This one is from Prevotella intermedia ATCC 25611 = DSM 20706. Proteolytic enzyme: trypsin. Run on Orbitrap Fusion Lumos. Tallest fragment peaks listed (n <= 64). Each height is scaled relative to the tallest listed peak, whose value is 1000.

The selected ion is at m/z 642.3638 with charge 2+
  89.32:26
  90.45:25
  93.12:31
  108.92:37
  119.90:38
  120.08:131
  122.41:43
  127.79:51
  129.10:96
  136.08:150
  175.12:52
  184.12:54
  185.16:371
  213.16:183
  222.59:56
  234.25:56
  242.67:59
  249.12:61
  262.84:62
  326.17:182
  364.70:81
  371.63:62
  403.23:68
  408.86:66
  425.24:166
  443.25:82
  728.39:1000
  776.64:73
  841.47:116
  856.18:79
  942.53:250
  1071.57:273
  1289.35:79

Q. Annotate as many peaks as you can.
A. y1 +R = 175.12, y3 +EV = 403.23, y6 +PLD = 728.39, y6^2 = 364.70, y7 +I = 841.47, y8 +T = 942.53, y9 +E = 1071.57, b2 +VL = 213.16, b4 +ET = 443.25, b4-18 = 425.24, a2 = 185.16, int(PLD) = 326.17

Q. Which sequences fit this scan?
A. {"VLETIPLDEVR": "99%"}

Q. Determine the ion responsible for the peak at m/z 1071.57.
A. m/z 1071.57 is labelled y9, which refers to the last 9 residues (ETIPLDEVR), charge 1+.